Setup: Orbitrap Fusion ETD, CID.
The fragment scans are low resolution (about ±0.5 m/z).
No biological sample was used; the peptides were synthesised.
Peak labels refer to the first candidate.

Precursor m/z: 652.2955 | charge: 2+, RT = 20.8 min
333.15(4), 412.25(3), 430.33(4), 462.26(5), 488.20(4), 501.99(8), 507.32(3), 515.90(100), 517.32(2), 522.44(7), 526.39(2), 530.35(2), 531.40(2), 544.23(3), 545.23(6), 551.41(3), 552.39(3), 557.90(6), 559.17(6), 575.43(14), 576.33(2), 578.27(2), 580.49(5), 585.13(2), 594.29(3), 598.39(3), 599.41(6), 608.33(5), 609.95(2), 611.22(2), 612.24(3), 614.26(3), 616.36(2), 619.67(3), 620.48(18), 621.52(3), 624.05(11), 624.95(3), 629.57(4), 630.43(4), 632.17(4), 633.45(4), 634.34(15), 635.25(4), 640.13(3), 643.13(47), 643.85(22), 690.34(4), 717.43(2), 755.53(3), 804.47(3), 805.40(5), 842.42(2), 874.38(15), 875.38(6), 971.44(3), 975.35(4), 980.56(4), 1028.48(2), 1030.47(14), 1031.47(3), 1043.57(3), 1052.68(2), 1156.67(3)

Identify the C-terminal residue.
R = arginine.

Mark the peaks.
- 333.15: y3+
- 462.26: y4+
- 575.43: y5+
- 690.34: y6+
- 805.40: y7+
- 624.05: y11++
- 412.25: b4+
- 614.26: b6+
- 842.42: b8+
- 971.44: b9+
- 874.38: y8-H2O+
- 643.13: prec-H2O++
- 576.33: y5+ 13C

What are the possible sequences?
GEPQSDDIEASR, very strong, 99%

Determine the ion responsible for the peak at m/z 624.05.
The signal at m/z 624.05 is annotated y11++: the last 11 residues (EPQSDDIEASR), charge 2+.

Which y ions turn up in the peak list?
y3, y4, y5, y6, y7 and y11.

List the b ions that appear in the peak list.
b4, b6, b8 and b9.